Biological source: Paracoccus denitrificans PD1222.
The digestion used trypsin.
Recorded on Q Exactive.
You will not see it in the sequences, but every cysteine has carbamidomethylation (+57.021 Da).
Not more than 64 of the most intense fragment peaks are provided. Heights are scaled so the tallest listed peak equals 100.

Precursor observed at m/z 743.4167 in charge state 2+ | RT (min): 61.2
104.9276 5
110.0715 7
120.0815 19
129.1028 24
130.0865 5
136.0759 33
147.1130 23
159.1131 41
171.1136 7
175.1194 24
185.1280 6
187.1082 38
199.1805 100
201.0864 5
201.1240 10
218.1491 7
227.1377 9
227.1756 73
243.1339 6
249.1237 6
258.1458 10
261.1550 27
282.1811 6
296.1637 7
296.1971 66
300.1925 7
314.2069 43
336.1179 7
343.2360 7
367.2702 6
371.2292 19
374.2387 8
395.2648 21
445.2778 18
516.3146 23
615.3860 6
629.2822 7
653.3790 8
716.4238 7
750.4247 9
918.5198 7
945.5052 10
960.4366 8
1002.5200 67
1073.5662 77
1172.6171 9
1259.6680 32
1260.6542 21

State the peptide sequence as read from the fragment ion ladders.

Precursor record: m/z 743.4167 | charge 2+ | neutral mass 1484.819 Da.

y ions in order from the C-terminus, measured from water plus a proton (19.018):
y1 147.1130: +128.0952 = K
y2 261.1550: +114.0420 = N
y3 374.2387: +113.0837 = L/I
y4 445.2778: +71.0391 = A
y5 516.3146: +71.0368 = A
y6 615.3860: +99.0714 = V
y7 716.4238: +101.0378 = T
y(n) 945.5052: +229.0814 = a gap (could be D + N, in either order)
y(n) 1002.5200: +57.0148 = G
y(n) 1073.5662: +71.0462 = A
y(n) 1172.6171: +99.0509 = V
y(n) 1259.6680: +87.0509 = S
Delta mass, final y ion to intact peptide (MH+): 226.16 = a gap consistent with L/I + L/I

The b ladder begins at 1.007 (a proton) and is read from the N-terminus:
b2 227.1756: +226.1683 = a gap consistent with L/I + L/I
b3 314.2069: +87.0313 = S

These singly charged ions give only part of the sequence: [gap 226.1683]SVAG[gap 229.0814]TVAALNK. I and L are not distinguished.

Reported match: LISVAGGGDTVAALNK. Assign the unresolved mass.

226.1683 Da is LI, whose residues add up to 226.168.
229.0814 Da is GGD, whose residues add up to 229.070.
Calculated mass 1484.820 Da; observed 1484.819 Da.

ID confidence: high, 99%
Peak identities:
mz,ion
129.1028,y1-H2O
130.0865,y1-NH3
147.1130,y1
159.1131,int SV-CO
171.1136,int VA
185.1280,int AL
187.1082,int SV
199.1805,a2
201.1240,int IS
227.1756,b2
258.1458,int SVA
261.1550,y2
282.1811,int ISV-H2O
296.1971,b3-H2O
300.1925,int ISV
314.2069,b3
371.2292,int ISVA
374.2387,y3
395.2648,b4-H2O
445.2778,y4
516.3146,y5
615.3860,y6
716.4238,y7
945.5052,y10
1002.5200,y11
1073.5662,y12
1172.6171,y13
1259.6680,y14